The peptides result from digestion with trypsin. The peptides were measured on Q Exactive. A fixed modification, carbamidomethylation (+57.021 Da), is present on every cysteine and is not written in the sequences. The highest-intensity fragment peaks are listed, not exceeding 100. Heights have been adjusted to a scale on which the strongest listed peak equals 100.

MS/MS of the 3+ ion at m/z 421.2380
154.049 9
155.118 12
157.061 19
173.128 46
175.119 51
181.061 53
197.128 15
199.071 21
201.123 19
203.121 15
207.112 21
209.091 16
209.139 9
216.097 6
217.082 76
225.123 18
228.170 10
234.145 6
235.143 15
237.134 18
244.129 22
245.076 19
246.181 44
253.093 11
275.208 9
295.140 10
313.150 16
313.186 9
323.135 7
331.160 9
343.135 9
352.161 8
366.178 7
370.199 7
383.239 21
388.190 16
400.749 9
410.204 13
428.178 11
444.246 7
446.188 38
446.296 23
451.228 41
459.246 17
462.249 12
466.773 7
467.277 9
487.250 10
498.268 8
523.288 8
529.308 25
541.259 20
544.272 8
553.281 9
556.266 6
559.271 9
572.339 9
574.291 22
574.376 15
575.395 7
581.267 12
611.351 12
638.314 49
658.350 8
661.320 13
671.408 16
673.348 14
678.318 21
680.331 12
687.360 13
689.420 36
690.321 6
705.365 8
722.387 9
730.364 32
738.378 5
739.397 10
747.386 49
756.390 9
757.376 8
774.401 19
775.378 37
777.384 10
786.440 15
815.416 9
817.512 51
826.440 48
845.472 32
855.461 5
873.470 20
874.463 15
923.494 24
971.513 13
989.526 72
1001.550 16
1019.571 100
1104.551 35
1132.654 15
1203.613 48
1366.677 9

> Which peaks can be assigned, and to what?
246.181 is y2 +VK; 446.296 is y4 +SI; 689.420 is y6 +DK; 817.512 is y7 +K; 466.773 is y8 2+ +D; 1019.571 is y9 +S; 1132.654 is y10 +L; 228.170 is y2-H2O; 671.408 is y6-H2O; 400.749 is y7-NH3 2+; 225.123 is b2-H2O; 556.266 is b5-NH3

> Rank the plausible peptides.
[Acetyl]-SLSDKDKSIVK (0.99)

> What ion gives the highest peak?
The annotation at m/z 1019.571 is y9, which stands for the last 9 residues (SDKDKSIVK), charge 1+.

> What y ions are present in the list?
y2, y4, y6, y7, y8, y9 and y10.

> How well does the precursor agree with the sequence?
Using the theoretical m/z of 421.2381, one obtains an error of -0.3 ppm.